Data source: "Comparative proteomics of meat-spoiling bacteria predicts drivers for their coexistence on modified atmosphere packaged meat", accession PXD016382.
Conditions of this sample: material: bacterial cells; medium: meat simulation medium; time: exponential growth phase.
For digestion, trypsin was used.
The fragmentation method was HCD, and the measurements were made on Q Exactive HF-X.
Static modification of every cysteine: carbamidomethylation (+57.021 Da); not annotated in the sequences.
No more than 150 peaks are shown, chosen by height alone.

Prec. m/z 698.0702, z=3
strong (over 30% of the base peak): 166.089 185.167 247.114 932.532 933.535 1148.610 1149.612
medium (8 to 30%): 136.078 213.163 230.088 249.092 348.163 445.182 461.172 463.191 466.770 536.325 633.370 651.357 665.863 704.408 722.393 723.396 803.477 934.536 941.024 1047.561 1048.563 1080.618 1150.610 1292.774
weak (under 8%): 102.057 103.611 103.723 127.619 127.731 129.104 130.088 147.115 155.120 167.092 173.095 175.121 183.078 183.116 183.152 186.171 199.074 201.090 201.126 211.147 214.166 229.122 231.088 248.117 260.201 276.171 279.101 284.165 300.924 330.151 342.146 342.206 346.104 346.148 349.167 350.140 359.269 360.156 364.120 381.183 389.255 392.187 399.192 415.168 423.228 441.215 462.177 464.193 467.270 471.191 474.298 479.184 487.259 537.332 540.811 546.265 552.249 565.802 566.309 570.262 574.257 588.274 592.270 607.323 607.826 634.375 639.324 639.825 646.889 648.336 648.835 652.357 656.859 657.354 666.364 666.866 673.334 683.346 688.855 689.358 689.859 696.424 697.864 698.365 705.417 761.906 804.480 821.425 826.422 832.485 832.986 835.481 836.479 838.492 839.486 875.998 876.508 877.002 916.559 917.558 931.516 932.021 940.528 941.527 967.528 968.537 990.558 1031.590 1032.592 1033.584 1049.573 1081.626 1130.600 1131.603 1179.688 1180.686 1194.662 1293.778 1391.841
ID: LVESGNTVLVIEHNLDVIK
Probability: 99%
Lower-ranked matches: none
Mods: none | Chemical formula: C93H158N24O30 | Precursor mass error: +14.9 ppm | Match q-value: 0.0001 | From protein: UvrABC system protein A (uvrA, A0A2R7ZYT8) | Location: 876-894 | Protein's organism: Carnobacterium divergens | Precursor neutral mass: 2091.189 Da
Matched peaks: a2 (185.167), b2 (213.163), y17²⁺ M+1 (941.024), y9 (1080.618), y11 (1292.774), y17²⁺ (940.528), y10 (1179.688), y1 (147.115), y11 M+1 (1293.778), y16²⁺ (875.998), y9 M+1 (1081.626), a2 M+1 (186.171), y8 (967.528), y17²⁺ M+2 (941.527), y7 (838.492), y17-H2O²⁺ (931.516), y10 M+1 (1180.686), y17-H2O²⁺ M+1 (932.021), y2 (260.201), y1-NH3 (130.088), y15²⁺ (832.485), y8 M+1 (968.537), y11²⁺ (646.889), b2 M+1 (214.166), y3 (359.269), y1-H2O (129.104), y12 (1391.841), y12²⁺ (696.424), b3 (342.206), y15²⁺ M+1 (832.986), imm(E) (102.057), b7-H2O (683.346), y9²⁺ (540.811), y4 (474.298)
Likely also present: VM[+15.9949]TDPIADFLTR [z=2] - y1 (175.121), b2 (247.114), y2 (276.171), b3 (348.163), y3 (389.255), b4 (463.191), y4 (536.325), y5 (651.357), b6 (673.334), y6 (722.393), y7 (835.481), y8 (932.532), y9 (1047.561), y10 (1148.610)